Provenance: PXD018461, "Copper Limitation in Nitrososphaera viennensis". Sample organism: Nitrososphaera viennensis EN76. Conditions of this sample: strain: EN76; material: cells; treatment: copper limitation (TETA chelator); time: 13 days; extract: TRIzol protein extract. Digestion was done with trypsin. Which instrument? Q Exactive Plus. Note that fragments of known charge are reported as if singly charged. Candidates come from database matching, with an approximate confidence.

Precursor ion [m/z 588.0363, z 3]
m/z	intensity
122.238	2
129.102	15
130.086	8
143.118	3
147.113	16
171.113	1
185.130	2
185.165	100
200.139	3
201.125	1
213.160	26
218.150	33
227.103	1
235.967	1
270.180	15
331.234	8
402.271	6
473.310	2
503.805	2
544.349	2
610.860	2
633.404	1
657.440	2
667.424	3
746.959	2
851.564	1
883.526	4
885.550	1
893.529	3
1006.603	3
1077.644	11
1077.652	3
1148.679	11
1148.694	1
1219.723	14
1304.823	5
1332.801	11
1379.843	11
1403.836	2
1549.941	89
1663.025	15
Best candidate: VLGLNLRLPELAAAIAK (confidence 99%)
Calculated monoisotopic mass: 1761.0876 Da
Precursor mass error: -0.3 ppm
Matched intensity: 83%
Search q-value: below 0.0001
Measured neutral mass: 1761.087 Da
Residues whose order the peaks leave open: L6-L8, P9-L11
Peaks accounted for: 147.113 is y1 +K; 218.150 is y2 +A; 331.234 is y3 +I; 402.271 is y4 +A; 473.310 is y5 +A; 544.349 is y6 +A; 883.526 is y9 +PEL; 633.404 is y12++ +LRL; 1379.843 is y13 +N; 746.959 is y14++ +L; 1549.941 is y15 +G; 1663.025 is y16 +L; 213.160 is b2 +VL; 270.180 is b3 +G; 129.102 is y1-H2O; 130.086 is y1-NH3; 200.139 is y2-H2O; 201.125 is y2-NH3; 185.165 is a2; 143.118 is int LG-CO; 171.113 is int LG; 185.130 is int LA; 227.103 is int PE